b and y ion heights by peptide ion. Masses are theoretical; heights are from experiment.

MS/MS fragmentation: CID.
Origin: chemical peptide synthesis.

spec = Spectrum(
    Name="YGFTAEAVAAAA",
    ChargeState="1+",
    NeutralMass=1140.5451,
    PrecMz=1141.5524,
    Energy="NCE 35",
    mz_array=[669.288, 740.325, 839.393, 910.430, 981.468, 1052.505],
    intensity_array=[2, 4, 15, 22, 56, 100],
    ion=["b6+", "b7+", "b8+", "b9+", "b10+", "b11+"]
)

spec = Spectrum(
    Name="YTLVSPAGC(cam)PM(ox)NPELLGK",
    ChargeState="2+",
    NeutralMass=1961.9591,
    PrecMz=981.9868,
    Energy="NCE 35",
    mz_array=[317.218, 378.202, 430.302, 477.271, 564.303, 656.398, 700.339, 732.393, 743.855, 770.441, 789.414, 793.389, 849.931, 900.455, 917.476, 949.445, 1014.529, 1174.559, 1193.533, 1231.581, 1302.618, 1307.576, 1399.671, 1486.703, 1533.671, 1585.771, 1646.755, 1759.839, 1816.861],
    intensity_array=[5, 4, 4, 9, 11, 22, 47, 5, 62, 5, 3, 15, 21, 1, 1, 34, 51, 12, 3, 21, 5, 14, 100, 64, 4, 3, 8, 20, 2],
    ion=["y3+", "b3+", "y4+", "b4+", "b5+", "y6+", "y13++", "b7+", "y14++", "y7+", "b8+", "y15++", "y16++", "y17++", "y8+", "b9+", "y9+", "y10+", "b11+", "y11+", "y12+", "b12+", "y13+", "y14+", "b14+", "y15+", "b15+", "b16+", "b17+"]
)

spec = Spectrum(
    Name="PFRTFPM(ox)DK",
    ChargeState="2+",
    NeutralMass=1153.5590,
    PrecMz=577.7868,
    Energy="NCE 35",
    mz_array=[262.140, 401.230, 502.277, 504.734, 506.228, 529.260, 649.346, 754.344, 893.434, 910.445, 1008.461],
    intensity_array=[22, 22, 22, 33, 56, 11, 100, 22, 33, 11, 56],
    ion=["y2+", "b3+", "b4+", "b8++", "y4+", "y8++", "b5+", "y6+", "b7+", "y7+", "b8+"]
)

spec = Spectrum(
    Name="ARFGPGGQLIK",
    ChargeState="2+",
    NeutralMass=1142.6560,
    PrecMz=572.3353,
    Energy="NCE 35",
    mz_array=[228.146, 260.197, 322.169, 356.721, 373.281, 375.214, 386.198, 432.235, 442.741, 458.766, 499.283, 501.340, 529.288, 536.817, 558.361, 586.310, 615.382, 643.331, 712.435, 769.457, 771.390, 884.474, 916.525, 997.558],
    intensity_array=[9, 20, 4, 3, 10, 4, 26, 7, 63, 3, 15, 2, 2, 2, 6, 5, 3, 6, 11, 10, 53, 100, 23, 92],
    ion=["b2+", "y2+", "b7++", "y7++", "y3+", "b3+", "b8++", "b4+", "b9++", "y9++", "b10++", "y4+", "b5+", "y10++", "y5+", "b6+", "y6+", "b7+", "y7+", "y8+", "b8+", "b9+", "y9+", "b10+"]
)

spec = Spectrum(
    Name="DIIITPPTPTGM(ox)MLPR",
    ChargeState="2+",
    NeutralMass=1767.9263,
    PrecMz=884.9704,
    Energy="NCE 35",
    mz_array=[342.202, 385.256, 455.286, 459.730, 510.254, 556.334, 558.781, 607.307, 653.387, 657.831, 714.373, 720.353, 750.440, 770.915, 821.401, 827.457, 851.487, 918.454, 1019.501, 1049.588, 1116.554, 1213.607, 1314.654, 1427.739],
    intensity_array=[9, 3, 7, 1, 2, 24, 1, 100, 1, 20, 9, 3, 48, 4, 4, 14, 6, 8, 2, 1, 6, 93, 18, 2],
    ion=["b3+", "y3+", "b4+", "y8++", "y9++", "b5+", "y10++", "y11++", "b6+", "y12++", "y13++", "y6+", "b7+", "y14++", "y7+", "y15++", "b8+", "y8+", "y9+", "b10+", "y10+", "y11+", "y12+", "y13+"]
)

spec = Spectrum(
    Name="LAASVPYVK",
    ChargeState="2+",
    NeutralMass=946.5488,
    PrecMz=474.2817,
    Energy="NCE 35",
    mz_array=[185.128, 256.166, 343.198, 382.221, 409.245, 417.740, 442.266, 506.297, 605.366, 692.398, 763.435, 801.451, 834.472],
    intensity_array=[27, 7, 4, 6, 2, 1, 8, 25, 12, 24, 100, 1, 8],
    ion=["b2+", "b3+", "b4+", "y7++", "y3+", "y8++", "b5+", "y4+", "y5+", "y6+", "y7+", "b8+", "y8+"]
)